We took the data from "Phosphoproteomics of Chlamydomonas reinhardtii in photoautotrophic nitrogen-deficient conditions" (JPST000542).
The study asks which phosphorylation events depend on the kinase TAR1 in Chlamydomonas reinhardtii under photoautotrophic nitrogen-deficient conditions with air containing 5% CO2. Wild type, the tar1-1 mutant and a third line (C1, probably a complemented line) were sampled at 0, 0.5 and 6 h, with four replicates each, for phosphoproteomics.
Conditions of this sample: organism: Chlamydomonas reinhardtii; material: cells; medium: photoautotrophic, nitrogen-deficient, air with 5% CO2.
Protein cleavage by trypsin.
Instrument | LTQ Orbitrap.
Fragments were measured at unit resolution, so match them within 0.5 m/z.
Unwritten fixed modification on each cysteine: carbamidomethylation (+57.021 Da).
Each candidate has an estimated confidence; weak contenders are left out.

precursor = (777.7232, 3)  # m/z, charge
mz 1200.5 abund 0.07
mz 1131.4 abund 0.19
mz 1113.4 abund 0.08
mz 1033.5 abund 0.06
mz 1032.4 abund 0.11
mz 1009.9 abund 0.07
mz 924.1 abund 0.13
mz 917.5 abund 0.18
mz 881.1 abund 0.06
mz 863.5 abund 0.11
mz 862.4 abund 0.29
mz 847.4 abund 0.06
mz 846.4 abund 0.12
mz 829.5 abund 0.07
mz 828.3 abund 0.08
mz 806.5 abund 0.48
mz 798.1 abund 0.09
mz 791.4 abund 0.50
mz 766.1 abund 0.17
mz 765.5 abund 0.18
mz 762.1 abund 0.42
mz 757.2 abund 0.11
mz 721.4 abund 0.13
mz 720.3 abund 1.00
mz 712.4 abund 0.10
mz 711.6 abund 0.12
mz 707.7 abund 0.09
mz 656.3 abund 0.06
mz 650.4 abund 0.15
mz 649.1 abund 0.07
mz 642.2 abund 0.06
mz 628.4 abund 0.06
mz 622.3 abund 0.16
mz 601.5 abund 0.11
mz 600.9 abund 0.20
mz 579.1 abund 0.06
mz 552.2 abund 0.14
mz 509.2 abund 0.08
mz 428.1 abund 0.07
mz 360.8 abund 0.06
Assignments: y4 552.2, y6 720.3, y6²⁺ 360.8, y7 791.4, y8 862.4, y11 1200.5, y11²⁺ 600.9, y12²⁺ 650.4, y13²⁺ 707.7, y16²⁺ 829.5, b9 846.4, b10 917.5, b11 1032.4, b12 1131.4, b17²⁺ 806.5, y6-H3PO4 622.3, y12-H3PO4²⁺ 601.5, b7-H2O 656.3, b16-H2O²⁺ 762.1, y6 isotope 721.4, b9 isotope 847.4, y8 isotope 863.5, b11 isotope 1033.5
Candidates:
* VDVTATSTAADVPQLAAPAS[Phospho]PLR	90%
Formula: C97H164N27O37P | Calculated mass: 2330.1519 Da | Intensity explained: 75% | Measured neutral mass: 2330.148 Da